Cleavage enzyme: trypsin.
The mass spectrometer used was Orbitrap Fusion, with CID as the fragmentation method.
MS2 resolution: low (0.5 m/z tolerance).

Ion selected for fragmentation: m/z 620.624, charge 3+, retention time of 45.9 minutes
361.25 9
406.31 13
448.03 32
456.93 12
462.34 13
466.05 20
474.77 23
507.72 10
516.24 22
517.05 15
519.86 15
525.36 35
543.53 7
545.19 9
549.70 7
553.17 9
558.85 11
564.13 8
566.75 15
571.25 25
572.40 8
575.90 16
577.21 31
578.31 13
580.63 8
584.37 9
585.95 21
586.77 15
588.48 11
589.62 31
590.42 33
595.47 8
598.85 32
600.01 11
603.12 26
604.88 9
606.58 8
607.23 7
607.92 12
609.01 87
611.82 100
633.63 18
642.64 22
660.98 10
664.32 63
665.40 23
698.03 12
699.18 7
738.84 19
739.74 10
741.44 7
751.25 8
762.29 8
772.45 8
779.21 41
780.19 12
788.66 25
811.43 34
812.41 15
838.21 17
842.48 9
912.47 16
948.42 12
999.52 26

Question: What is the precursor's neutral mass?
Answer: Multiplying (m/z − 1.00728) by 3 gives a neutral mass of 1858.850 Da.

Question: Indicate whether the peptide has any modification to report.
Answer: No, none to report.

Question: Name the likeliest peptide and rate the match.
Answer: NSRFEQGETFSESWR - very high, 99%

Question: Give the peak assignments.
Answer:
361.25 y2+
406.31 y6++
456.93 y7++
474.77 b8++
525.36 b9++
549.70 y9++
577.21 y4+
578.31 y4+ isotope
598.85 b10++
664.32 y5+
665.40 y5+ isotope
741.44 b13-H2O++
762.29 b6+
811.43 y6+
812.41 y6+ isotope
912.47 y7+
948.42 b8+

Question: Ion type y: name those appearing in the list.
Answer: y2, y4, y5, y6, y7 and y9.